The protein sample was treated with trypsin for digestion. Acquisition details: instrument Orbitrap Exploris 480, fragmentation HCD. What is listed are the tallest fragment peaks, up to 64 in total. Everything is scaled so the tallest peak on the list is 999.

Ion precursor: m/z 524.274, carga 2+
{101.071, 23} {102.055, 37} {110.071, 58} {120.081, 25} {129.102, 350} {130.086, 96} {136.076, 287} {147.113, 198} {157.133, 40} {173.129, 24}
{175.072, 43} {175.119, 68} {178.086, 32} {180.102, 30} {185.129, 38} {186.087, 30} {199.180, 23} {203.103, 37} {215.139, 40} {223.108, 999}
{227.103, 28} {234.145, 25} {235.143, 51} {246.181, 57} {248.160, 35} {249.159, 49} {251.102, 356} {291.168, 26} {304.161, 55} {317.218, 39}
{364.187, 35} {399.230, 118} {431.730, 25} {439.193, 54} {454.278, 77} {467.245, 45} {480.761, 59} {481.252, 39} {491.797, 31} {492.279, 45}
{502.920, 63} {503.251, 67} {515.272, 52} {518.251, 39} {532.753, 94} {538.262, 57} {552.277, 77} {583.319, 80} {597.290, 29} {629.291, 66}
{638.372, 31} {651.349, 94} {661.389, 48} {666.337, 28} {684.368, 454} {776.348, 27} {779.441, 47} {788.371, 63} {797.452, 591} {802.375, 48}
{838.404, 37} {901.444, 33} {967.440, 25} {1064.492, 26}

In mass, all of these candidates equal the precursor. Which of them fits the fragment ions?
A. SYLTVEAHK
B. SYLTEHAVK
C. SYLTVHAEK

B (SYLTEHAVK). The number of matched b and y ions is 9 for A, 13 for B and 9 for C.

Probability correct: 0.90
Annotated peaks: immonium E 102.06 | immonium H 110.07 | y1-H2O 129.10 | y1-NH3 130.09 | immonium Y 136.08 | y1 147.11 | internal LT 215.14 | a2 223.11 | y2 246.18 | b2 251.10 | y3 317.22 | b3 364.19 | y7²⁺ 399.23 | internal TEHA 439.19 | y4 454.28 | y8²⁺ 480.76 | precursor-H2O²⁺ 515.27 | y5 583.32 | y6 684.37 | y7-H2O 779.44 | y7 797.45 | b7 802.38 | b8 901.44